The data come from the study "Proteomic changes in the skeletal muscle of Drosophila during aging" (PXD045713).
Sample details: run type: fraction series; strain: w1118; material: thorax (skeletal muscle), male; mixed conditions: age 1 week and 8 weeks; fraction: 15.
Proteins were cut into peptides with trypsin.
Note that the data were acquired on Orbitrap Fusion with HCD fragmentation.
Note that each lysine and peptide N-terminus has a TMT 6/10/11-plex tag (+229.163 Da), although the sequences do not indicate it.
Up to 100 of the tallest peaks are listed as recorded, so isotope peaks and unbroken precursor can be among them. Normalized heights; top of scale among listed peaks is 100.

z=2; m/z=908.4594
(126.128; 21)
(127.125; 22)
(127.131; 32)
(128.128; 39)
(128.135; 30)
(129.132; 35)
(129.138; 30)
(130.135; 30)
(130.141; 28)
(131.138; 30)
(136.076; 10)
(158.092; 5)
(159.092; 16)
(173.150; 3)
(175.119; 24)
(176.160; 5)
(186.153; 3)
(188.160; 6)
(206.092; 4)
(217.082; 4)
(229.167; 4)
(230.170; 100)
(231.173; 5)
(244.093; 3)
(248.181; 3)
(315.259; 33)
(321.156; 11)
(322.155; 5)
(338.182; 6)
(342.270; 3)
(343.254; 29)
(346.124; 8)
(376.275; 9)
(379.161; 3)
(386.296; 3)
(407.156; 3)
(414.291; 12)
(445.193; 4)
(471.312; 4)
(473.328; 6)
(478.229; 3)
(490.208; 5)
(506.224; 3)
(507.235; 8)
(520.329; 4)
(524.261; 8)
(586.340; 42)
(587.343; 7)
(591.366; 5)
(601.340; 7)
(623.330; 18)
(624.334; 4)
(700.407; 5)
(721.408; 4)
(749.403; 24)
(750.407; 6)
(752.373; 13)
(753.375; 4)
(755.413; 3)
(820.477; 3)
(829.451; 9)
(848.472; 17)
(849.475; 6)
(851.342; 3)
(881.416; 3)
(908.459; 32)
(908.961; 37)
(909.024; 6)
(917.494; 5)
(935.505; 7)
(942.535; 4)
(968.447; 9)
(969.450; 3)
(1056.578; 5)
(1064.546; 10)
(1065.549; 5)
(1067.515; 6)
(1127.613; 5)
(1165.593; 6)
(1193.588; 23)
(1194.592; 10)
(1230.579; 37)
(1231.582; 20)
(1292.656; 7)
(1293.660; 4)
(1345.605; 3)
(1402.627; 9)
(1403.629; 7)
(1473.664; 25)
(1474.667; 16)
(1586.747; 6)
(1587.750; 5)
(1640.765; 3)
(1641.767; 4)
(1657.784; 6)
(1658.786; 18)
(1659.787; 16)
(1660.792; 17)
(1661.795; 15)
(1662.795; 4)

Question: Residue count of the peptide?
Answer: A total of 13 residues.

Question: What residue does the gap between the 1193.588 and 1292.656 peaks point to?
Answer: Difference 99.068, in line with valine (V) (residue mass 99.068).

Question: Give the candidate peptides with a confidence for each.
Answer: IAGDYVSEEVWYR (99%)

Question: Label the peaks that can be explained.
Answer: y1+ = 175.119; y2+ = 338.182; y3+ = 524.261; y4+ = 623.330; y5+ = 752.373; y6+ = 881.416; y7+ = 968.447; y8+ = 1067.515; y9+ = 1230.579; y10+ = 1345.605; y11+ = 1402.627; y12+ = 1473.664; b1+ = 343.254; b2+ = 414.291; b3+ = 471.312; b4+ = 586.340; b5+ = 749.403; b6+ = 848.472; b7+ = 935.505; b8+ = 1064.546; b9+ = 1193.588; b10+ = 1292.656; y1-NH3+ = 158.092; y2-NH3+ = 321.156; y3-NH3+ = 507.235; b7-H2O+ = 917.494; a1+ = 315.259; a2+ = 386.296; a5+ = 721.408; a6+ = 820.477; a9+ = 1165.593; parent++ = 908.459; internal SE = 217.082; internal AGD = 244.093; internal SEE = 346.124; internal AGDY = 407.156; internal VSEE = 445.193; imm Y = 136.076; imm W = 159.092; whole tag = 230.170; tag reporter = 126.128; tag reporter = 127.125; tag reporter = 127.131; tag reporter = 128.128; tag reporter = 128.135; tag reporter = 129.132; tag reporter = 129.138; tag reporter = 130.135; tag reporter = 130.141; tag reporter = 131.138; whole tag 13C = 231.173; b4+ 13C = 587.343; y4+ 13C = 624.334; b5+ 13C = 750.407; y5+ 13C = 753.375; b6+ 13C = 849.475; parent++ 13C = 908.961; y7+ 13C = 969.450; b8+ 13C = 1065.549; b9+ 13C = 1194.592; y9+ 13C = 1231.582; b10+ 13C = 1293.660; y11+ 13C = 1403.629; y12+ 13C = 1474.667

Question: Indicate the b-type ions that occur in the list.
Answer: b1, b2, b3, b4, b5, b6, b7, b8, b9 and b10.

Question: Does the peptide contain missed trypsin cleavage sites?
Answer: None were missed.

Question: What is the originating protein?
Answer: AP-2 complex subunit alpha (AP-2alpha, P91926), residues 452 to 464 (not unique: other genes encoding it, 1).